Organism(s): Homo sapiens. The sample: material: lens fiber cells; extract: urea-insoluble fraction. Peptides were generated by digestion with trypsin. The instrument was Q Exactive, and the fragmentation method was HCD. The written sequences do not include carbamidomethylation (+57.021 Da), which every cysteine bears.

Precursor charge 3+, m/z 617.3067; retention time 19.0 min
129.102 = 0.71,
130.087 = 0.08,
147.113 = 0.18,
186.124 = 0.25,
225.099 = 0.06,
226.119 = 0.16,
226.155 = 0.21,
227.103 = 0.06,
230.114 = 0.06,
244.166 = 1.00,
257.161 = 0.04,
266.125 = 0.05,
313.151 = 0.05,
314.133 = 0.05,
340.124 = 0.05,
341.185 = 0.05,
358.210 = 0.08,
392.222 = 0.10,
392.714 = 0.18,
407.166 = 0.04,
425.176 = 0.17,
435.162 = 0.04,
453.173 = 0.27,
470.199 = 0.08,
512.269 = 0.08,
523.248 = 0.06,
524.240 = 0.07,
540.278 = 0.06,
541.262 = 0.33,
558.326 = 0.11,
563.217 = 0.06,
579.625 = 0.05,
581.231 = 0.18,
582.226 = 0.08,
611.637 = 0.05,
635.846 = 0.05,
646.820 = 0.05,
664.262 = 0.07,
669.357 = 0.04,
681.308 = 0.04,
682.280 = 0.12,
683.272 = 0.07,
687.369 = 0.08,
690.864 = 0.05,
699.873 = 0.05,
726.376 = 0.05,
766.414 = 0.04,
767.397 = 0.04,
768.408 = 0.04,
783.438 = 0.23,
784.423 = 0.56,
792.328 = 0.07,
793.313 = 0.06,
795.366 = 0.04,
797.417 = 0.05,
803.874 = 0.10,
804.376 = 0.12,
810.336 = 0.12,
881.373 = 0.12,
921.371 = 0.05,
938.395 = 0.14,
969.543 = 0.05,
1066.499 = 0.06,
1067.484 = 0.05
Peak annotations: y1 = 147.113 | y2 = 244.166 | y3 = 358.210 | y5 = 558.326 | y7 = 783.438 | y7(2+) = 392.222 | b5 = 582.226 | b6 = 683.272 | b9(2+) = 470.199 | b10 = 1067.484 | b15(2+) = 803.874 | y1-18 = 129.102 | y1-17 = 130.087 | y2-18 = 226.155 | y3-17 = 341.185 | y6-17 = 669.357 | y7-17 = 766.414 | b7-18 = 793.313 | b9-18 = 921.371 | b13-18(2+) = 681.308 | b15-17(2+) = 795.366 | parent-17(3+) = 611.637 | AGK internal = 257.161 | PQS internal = 313.151 | SDH internal = 340.124 | PQSLN internal = 540.278 | b15(2+) iso1 = 804.376
ID: (carb)-ASDHQTQAGKPQSLNPK (medium)
Observed mass: 1848.898 Da